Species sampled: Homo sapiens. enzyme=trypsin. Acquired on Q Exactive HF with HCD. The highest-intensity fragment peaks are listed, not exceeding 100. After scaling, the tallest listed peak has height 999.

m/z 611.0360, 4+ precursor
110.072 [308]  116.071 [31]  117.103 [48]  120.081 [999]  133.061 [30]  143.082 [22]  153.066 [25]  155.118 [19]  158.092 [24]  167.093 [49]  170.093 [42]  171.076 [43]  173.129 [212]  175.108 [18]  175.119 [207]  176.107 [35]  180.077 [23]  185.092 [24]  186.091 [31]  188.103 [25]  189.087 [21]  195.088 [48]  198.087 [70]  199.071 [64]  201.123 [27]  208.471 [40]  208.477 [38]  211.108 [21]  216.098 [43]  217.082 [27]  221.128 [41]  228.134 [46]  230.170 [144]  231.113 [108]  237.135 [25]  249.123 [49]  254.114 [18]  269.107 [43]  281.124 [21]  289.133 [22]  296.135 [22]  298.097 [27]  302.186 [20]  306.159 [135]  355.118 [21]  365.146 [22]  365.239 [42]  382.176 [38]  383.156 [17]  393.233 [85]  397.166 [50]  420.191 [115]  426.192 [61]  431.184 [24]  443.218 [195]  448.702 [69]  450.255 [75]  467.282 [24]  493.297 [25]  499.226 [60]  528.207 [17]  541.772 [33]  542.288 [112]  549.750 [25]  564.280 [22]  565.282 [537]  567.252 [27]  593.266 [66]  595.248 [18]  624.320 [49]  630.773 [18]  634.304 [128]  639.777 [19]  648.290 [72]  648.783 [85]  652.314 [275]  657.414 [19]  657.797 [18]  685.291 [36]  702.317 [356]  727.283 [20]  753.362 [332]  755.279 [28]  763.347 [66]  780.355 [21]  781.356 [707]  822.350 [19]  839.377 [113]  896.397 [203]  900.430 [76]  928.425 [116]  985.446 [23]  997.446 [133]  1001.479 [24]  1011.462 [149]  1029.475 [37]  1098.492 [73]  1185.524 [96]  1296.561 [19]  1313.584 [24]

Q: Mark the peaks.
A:
120.081 immonium F
781.356 b5
565.282 b3
702.317 y5
753.362 a5
110.072 immonium H
652.314 b4
173.129 TV-CO internal
175.119 y1
896.397 y7
443.218 y3
1011.462 b7-H2O
230.170 tag ion
306.159 y2
997.446 y8
634.304 b4-H2O
928.425 b6
420.191 y6²⁺
839.377 y6
542.288 y4
231.113 FT-H2O internal
1185.524 y10
648.783 y11-NH3²⁺
393.233 b1
900.430 a6
450.255 b2
1098.492 y9
648.290 y11-H2O²⁺
198.087 QS-H2O internal
448.702 y7²⁺
593.266 y10²⁺
763.347 b5-H2O
199.071 SE-H2O internal
426.192 y3-NH3
499.226 y8²⁺
397.166 HC[Carbamidomethyl]V internal
167.093 GH-CO internal
624.320 a4
249.123 FT internal
195.088 GH internal
228.134 VQ internal
171.076 ST-H2O internal
216.098 QS internal
269.107 HM internal
365.239 a1
221.128 FT-CO internal
1029.475 b7
685.291 y5-NH3
201.123 TV internal
217.082 SE internal
298.097 HC[Carbamidomethyl] internal
549.750 y9²⁺
237.135 VH internal
188.103 QS-CO internal
158.092 y1-NH3
1313.584 y11
1001.479 a7
289.133 y2-NH3
296.135 TGH internal
189.087 ST internal
355.118 GHC[Carbamidomethyl] internal
822.350 y6-NH3
1296.561 y11-NH3
528.207 C[Carbamidomethyl]VHM internal

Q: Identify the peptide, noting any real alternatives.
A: {"[TMT6plex]-YGDSEFTVQSTTGHC[Carbamidomethyl]VHMR": "firm, 99%"}

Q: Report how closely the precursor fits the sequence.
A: Calculated m/z: 611.0348; error: +1.9 ppm.